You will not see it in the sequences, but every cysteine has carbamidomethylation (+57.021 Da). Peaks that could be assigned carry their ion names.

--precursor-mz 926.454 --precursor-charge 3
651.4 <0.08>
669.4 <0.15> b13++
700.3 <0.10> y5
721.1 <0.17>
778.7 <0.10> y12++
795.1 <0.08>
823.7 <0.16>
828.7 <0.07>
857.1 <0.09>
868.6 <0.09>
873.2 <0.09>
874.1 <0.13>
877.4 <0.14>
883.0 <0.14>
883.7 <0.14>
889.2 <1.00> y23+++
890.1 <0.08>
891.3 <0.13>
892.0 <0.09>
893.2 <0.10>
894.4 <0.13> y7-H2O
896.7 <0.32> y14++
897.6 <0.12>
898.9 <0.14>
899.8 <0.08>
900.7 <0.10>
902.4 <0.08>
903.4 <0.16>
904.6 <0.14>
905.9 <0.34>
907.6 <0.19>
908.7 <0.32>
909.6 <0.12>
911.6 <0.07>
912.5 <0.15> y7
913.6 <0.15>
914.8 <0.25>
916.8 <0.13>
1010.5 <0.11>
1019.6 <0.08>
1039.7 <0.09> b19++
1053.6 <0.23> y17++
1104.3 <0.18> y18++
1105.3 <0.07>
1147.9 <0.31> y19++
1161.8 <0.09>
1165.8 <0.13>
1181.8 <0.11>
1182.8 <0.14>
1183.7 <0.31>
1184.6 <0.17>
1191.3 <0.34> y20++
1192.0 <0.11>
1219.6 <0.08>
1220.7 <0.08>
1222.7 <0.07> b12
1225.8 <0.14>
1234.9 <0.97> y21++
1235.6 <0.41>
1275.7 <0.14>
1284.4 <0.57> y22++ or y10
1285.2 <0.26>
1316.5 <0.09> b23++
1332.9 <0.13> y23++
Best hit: LPVSSSTSNLHVDREQDVITCYEK, 99%
Formula: C117H189N33O43S | Protein match: Tetratricopeptide repeat protein 7B (Ttc7b, E9Q6P5) | Location: 155-178 | Protein's organism: Mus musculus | Precursor neutral mass: 2776.340 Da | Stretches of unproven order: P2-V3, S8-L10, H11-V12, R14-D17, V18-I19, T20-E23

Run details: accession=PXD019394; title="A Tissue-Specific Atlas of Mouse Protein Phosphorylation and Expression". The specimen is from Mus musculus. Conditions of this sample: run type: fraction series; material: brain; extract: whole proteome, in-gel tryptic digest; fraction: 5. Peptides were generated by digestion with trypsin. Fragmentation by CID; spectra measured on LTQ Orbitrap. Fragments were measured at unit resolution, so match them within 0.5 m/z.